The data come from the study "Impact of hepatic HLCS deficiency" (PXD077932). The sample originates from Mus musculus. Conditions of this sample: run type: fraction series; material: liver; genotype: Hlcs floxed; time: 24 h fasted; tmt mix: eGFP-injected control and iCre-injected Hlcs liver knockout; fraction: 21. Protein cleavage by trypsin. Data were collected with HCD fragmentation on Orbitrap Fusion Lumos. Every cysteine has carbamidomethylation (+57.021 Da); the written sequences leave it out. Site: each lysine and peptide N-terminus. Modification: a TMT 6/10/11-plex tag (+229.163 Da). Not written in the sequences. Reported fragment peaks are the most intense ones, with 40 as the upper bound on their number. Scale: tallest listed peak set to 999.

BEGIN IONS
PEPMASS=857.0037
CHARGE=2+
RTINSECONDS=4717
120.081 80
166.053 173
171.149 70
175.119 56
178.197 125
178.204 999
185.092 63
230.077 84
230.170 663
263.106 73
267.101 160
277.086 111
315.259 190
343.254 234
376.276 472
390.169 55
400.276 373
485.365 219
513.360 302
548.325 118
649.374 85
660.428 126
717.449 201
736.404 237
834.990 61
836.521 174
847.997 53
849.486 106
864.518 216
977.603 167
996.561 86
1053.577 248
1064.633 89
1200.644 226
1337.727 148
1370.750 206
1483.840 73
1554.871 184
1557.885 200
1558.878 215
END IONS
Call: LGIFGFLSTGDK
Confidence: 0.99
Next best: none
Modified residues: only the fixed ones
Calculated monoisotopic mass: 1711.9915 Da
Matched intensity: 65%
Observed mass: 1711.993 Da
Order taken from the database: G10-D11
Identified fragments: 120.081 (imm F) | 230.170 (tag ion) | 315.259 (a1) | 343.254 (b1) | 376.276 (y1) | 400.276 (b2) | 485.365 (a3) | 513.360 (b3) | 548.325 (y3) | 649.374 (y4) | 660.428 (b4) | 717.449 (b5) | 736.404 (y5) | 836.521 (a6) | 847.997 (prec-H2O++) | 849.486 (y6) | 864.518 (b6) | 977.603 (b7) | 996.561 (y7) | 1053.577 (y8) | 1064.633 (b8) | 1200.644 (y9) | 1337.727 (b11) | 1370.750 (y11)